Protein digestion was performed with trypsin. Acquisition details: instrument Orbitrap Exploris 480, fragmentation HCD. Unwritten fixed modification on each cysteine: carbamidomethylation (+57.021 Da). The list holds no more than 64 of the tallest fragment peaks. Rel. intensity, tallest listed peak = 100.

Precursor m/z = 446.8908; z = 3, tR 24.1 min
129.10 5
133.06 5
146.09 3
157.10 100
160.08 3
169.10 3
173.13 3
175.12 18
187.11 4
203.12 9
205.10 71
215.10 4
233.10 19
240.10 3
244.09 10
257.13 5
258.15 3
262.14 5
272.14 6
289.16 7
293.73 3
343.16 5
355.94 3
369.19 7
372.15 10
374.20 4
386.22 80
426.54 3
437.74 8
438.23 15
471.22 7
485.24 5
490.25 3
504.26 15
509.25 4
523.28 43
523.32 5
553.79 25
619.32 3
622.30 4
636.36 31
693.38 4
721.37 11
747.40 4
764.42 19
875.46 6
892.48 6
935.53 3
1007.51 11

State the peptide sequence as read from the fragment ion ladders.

The precursor ion (m/z 446.8908, charge 3+) has a neutral mass of 1337.651 Da.

The y-ion series, read from the C-terminus, with a start of 19.018 (water plus a proton):
y1 175.12: +156.10 = R
y2 289.16: +114.04 = N
y3 386.22: +97.06 = P
y4 523.28: +137.06 = H
y5 636.36: +113.08 = L/I
y6 764.42: +128.06 = Q
y7 892.48: +128.06 = Q
y8 1007.51: +115.03 = D
Delta (MH+ - last y): 331.15 = residues left unassigned

These steps get as far as <331.15>DQQLHPNR, leaving the gaps open. Mass does not tell L from I, so L stands for either.

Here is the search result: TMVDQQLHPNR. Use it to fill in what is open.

The gap of 331.15 is TMV, calculated 331.157.
The whole peptide comes to 1337.651 Da, against 1337.651 measured.

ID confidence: 99%
Labelled peaks: 175.12 (y1) | 289.16 (y2) | 386.22 (y3) | 523.28 (y4) | 262.14 (y4²⁺) | 636.36 (y5) | 764.42 (y6) | 892.48 (y7) | 1007.51 (y8) | 504.26 (y8²⁺) | 553.79 (y9²⁺) | 619.32 (y10²⁺) | 233.10 (b2) | 272.14 (y2-NH3) | 369.19 (y3-NH3) | 747.40 (y6-NH3) | 374.20 (y6-NH3²⁺) | 875.46 (y7-NH3) | 438.23 (y7-NH3²⁺) | 205.10 (a2) | 187.11 (int. VD-CO) | 215.10 (int. VD) | 244.09 (int. DQ) | 257.13 (int. QQ) | 343.16 (int. VDQ) | 372.15 (int. DQQ) | 471.22 (int. VDQQ) | 485.24 (int. DQQL)